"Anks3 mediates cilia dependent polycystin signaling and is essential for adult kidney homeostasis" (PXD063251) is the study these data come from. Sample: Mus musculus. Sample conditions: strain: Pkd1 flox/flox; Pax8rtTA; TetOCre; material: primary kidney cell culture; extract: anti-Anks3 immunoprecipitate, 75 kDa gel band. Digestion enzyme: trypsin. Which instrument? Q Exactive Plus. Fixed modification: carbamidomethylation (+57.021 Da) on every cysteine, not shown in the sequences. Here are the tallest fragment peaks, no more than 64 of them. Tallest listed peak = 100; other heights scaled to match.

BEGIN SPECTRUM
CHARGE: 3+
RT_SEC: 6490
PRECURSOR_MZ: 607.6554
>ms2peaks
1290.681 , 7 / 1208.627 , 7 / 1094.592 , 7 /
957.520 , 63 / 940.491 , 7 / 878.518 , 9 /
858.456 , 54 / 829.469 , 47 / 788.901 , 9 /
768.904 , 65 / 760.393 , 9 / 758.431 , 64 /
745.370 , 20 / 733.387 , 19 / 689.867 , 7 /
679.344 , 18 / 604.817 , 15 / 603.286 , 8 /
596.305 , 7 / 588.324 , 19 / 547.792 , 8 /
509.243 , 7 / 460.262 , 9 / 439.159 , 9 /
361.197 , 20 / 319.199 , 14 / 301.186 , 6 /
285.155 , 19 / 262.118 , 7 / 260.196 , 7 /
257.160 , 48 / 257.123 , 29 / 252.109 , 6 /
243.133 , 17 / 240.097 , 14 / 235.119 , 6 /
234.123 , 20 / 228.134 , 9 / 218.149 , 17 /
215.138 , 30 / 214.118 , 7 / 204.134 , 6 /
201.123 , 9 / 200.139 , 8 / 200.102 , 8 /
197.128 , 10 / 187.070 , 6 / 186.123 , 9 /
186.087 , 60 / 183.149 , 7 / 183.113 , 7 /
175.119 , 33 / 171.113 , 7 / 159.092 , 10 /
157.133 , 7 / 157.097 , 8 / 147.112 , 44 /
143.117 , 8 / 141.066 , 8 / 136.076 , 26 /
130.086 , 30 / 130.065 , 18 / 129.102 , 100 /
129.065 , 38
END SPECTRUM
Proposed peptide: AGGVASGLNHVLTN[Ammonia-loss]DLTAK
Est. probability: 70%
Not ruled out: something unlisted - 30%
Neutral mass: 1819.944 Da
Peak identities: b2 (129.065), y1-H2O (129.102), y1-NH3 (130.086), int. VA-CO (143.117), y1 (147.112), int. GV (157.097), int. VA (171.113), b3 (186.087), int. LT-H2O (197.128), y2-H2O (200.139), y2-NH3 (201.123), int. GGV (214.118), int. LT (215.138), y2 (218.149), int. LN (228.134), int. NH (252.109), a4 (257.160), b4 (285.155), y3-H2O (301.186), y3 (319.199), y10++ (547.792), y11-NH3++ (596.305), y11++ (604.817), y13++ (689.867), y14++ (733.387), y7 (745.370), y15-NH3++ (760.393), y15++ (768.904), y8 (858.456), y9-NH3 (940.491), y9 (957.520), y10 (1094.592), y11 (1208.627)